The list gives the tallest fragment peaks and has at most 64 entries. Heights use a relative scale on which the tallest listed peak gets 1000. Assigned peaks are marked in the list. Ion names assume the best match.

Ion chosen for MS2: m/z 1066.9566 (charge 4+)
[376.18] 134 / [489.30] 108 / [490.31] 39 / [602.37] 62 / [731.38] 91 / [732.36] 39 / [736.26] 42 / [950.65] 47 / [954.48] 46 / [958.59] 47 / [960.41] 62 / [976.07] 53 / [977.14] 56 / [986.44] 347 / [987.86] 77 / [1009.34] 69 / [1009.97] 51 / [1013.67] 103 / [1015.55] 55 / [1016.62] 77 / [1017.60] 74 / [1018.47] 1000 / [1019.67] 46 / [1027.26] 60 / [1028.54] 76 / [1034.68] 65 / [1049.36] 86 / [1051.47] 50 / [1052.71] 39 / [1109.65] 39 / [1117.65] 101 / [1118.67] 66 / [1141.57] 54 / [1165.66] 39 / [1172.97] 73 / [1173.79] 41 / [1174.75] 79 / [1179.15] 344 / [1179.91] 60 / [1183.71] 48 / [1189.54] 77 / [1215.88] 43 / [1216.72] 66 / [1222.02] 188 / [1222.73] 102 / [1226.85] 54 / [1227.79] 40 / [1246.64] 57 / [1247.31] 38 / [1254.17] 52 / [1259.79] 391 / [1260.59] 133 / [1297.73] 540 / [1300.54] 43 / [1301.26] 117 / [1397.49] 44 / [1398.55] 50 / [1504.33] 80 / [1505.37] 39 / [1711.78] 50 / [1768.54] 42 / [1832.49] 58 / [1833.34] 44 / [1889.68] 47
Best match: no reliable match
Measured neutral mass: 4263.797 Da

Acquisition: The sample derives from Homo sapiens. The study asks how the liver proteome and phosphoproteome change when chronic hepatitis C is treated with direct-acting antivirals. Paired liver biopsies from 8 patients, taken before and immediately after treatment, were TMT-labelled and analysed for global proteins and phosphopeptides. MS/MS acquired on Orbitrap Fusion. Expect fragment mass errors of up to 0.5 m/z.